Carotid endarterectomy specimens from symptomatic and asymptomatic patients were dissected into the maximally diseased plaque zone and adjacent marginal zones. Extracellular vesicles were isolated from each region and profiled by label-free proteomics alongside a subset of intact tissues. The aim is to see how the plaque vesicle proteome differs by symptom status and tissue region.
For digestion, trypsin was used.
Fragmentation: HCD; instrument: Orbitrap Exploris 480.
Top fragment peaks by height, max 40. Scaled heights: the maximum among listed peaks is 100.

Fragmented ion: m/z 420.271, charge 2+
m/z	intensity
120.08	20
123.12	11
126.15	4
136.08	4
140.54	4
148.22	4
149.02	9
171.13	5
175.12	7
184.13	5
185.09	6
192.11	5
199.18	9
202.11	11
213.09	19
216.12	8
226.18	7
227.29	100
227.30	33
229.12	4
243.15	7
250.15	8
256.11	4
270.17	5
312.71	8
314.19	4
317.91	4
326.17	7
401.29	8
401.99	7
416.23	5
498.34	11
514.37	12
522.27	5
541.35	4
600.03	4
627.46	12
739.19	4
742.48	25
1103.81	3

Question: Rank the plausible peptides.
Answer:
  PDILILR | high

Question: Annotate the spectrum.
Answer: 175.12 -> y1; 401.29 -> y3; 514.37 -> y4; 627.46 -> y5; 742.48 -> y6; 213.09 -> b2; 326.17 -> b3; 185.09 -> a2

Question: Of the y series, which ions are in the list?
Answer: y1, y3, y4, y5 and y6.

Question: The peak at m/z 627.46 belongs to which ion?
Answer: The ion at m/z 627.46 is y5, corresponding to the last 5 residues (ILILR), charge 1+.

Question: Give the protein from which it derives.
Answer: Glypican-4 (GPC4, O75487), residues 457 to 463; the same sequence is also encoded elsewhere (other genes: 1).